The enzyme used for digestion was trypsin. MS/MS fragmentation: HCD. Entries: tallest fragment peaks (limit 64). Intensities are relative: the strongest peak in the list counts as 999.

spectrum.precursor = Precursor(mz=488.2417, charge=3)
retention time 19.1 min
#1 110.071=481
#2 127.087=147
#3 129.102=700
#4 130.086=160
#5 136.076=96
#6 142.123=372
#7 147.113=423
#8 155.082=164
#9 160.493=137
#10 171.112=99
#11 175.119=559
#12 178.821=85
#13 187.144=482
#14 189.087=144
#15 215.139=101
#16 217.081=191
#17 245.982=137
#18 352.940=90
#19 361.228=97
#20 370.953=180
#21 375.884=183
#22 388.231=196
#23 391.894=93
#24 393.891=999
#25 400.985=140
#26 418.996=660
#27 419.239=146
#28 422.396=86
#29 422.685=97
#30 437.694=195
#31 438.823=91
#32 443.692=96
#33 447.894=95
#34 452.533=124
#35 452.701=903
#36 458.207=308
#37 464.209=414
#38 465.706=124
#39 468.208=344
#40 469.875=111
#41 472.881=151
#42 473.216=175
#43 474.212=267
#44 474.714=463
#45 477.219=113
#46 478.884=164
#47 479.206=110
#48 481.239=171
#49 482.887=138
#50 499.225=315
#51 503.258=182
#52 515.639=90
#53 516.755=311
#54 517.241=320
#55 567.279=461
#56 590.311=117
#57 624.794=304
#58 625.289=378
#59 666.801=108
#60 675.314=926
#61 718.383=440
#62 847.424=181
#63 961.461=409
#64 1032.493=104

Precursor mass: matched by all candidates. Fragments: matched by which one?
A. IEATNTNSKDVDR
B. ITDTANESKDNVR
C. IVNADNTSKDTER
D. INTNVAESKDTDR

The answer is B, ITDTANESKDNVR. Looking at matched b and y ions, we get 2 for A, 13 for B, 2 for C and 2 for D.

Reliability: 0.99
Ions assigned:
m/z 175.119: y1
m/z 187.144: a2
m/z 215.139: b2
m/z 388.231: y3
m/z 481.239: y8^2+
m/z 503.258: y4
m/z 516.755: y9^2+
m/z 567.279: y10^2+
m/z 624.794: y11^2+
m/z 666.801: y12-NH3^2+
m/z 675.314: y12^2+
m/z 718.383: y6
m/z 847.424: y7
m/z 961.461: y8
m/z 1032.493: y9